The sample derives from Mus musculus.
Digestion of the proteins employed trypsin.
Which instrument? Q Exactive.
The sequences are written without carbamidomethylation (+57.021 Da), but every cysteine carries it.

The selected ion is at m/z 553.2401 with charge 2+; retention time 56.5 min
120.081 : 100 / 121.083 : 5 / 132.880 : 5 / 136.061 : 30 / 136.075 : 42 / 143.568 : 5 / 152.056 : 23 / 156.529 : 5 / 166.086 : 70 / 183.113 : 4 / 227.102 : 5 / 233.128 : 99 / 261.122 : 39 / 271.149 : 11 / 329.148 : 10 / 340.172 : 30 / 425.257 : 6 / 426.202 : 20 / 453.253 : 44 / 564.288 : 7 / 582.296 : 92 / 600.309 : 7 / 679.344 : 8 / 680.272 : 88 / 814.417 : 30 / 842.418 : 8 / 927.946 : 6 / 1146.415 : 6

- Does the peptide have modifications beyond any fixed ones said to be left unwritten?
  Yes, namely phosphorylation on S3.

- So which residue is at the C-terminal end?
  It is phenylalanine (F).

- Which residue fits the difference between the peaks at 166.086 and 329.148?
  The spacing comes out at 163.062. That corresponds to tyrosine (Y), residue mass 163.063.

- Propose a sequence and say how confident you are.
  RNS[Phospho]LEPYF, confident, 99%

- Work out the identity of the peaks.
  - 120.08: imm(F)
- 121.08: imm(F) isotope
- 136.08: imm(Y)
- 166.09: y1
- 227.10: int. EP
- 233.13: int. PY-CO
- 261.12: int. PY
- 271.15: b2
- 329.15: y2
- 340.17: b3-H3PO4
- 426.20: y3
- 453.25: b4-H3PO4
- 582.30: b5-H3PO4
- 679.34: b6-H3PO4
- 680.27: b5
- 842.42: b7-H3PO4

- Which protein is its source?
  Interferon-activable protein 203 (Ifi203, O35368), residues 401 to 408.